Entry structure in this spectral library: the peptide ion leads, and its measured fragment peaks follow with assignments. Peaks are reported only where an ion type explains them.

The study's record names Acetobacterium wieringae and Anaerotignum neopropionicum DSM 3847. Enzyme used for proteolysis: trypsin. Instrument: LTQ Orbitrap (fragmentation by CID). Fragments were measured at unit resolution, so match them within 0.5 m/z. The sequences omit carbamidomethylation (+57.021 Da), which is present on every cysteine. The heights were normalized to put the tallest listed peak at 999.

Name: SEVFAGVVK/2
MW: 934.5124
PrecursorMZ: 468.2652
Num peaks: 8
189.05 113 a2+
216.97 519 b2+
298.17 64 b3-H2O+
316.23 166 b3+
402.34 140 y4+
459.14 488 prec-H2O++
620.48 585 y6+
719.39 999 y7+
ID confidence: 99%

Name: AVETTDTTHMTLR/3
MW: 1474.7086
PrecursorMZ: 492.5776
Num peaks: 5
170.87 44 b2+
400.92 92 b4+
589.03 201 y10++
644.38 241 y11-H2O++
653.41 999 y11++
ID confidence: 99%

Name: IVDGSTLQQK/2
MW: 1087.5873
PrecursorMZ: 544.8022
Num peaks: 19
185.19 73 a2+
212.95 109 b2+
275.26 22 y2+
328.26 27 b3+
403.26 42 y3+
438.76 25 y8++
472.18 17 b5+
488.21 34 y9++
516.36 34 y4+
536.00 155 prec-H2O++
617.32 58 y5+
668.30 24 b7-H2O+
743.39 18 y7-H2O+
761.55 128 y7+
814.39 33 b8+
876.42 999 y8+
877.36 18 y8+ isotope
942.42 46 b9+
975.46 37 y9+
ID confidence: 99%